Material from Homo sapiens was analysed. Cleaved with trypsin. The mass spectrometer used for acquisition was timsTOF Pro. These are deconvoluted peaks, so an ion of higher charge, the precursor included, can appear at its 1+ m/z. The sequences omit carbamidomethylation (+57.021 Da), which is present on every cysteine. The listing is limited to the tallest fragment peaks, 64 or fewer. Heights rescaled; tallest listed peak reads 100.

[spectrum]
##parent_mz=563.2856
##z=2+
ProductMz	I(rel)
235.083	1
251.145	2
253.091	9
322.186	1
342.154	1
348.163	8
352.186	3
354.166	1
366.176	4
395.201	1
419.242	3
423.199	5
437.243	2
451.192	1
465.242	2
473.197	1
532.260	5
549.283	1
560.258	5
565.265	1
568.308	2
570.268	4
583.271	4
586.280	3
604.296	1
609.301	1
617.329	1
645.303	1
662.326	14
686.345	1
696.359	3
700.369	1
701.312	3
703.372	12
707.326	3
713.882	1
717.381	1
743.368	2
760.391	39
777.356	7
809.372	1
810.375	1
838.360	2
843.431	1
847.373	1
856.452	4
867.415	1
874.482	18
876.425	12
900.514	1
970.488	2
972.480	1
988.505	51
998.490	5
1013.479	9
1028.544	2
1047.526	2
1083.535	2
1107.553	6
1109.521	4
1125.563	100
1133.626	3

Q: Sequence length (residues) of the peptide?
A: Peptide length = 9 residues.

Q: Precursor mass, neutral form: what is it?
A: It comes to 1124.557 Da, via (m/z − 1.00728) × 2.

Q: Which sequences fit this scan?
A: HDLGHFMLR
Est. probability: 99%
Other candidates: none close

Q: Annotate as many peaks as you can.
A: 1125.563 (precursor); 988.505 (y(8)); 760.391 (y(6)); 703.372 (y(5)); 253.091 (b(2)); 348.163 (b(3)-H2O); 560.258 (b(5)); 532.260 (a(5)); 423.199 (b(4)); 856.452 (y(7)-NH3); 366.176 (b(3)); 707.326 (b(6)); 352.186 (y(5)²⁺); 419.242 (y(3)); 970.488 (y(8)-H2O); 838.360 (b(7)); 437.243 (y(7)²⁺); 743.368 (y(6)-NH3); 549.283 (y(4)-NH3); 686.345 (y(5)-NH3); 342.154 (internal GHF); 395.201 (a(4)); 354.166 (b(6)²⁺); 473.197 (internal GHFM); 810.375 (a(7)); 235.083 (b(2)-H2O)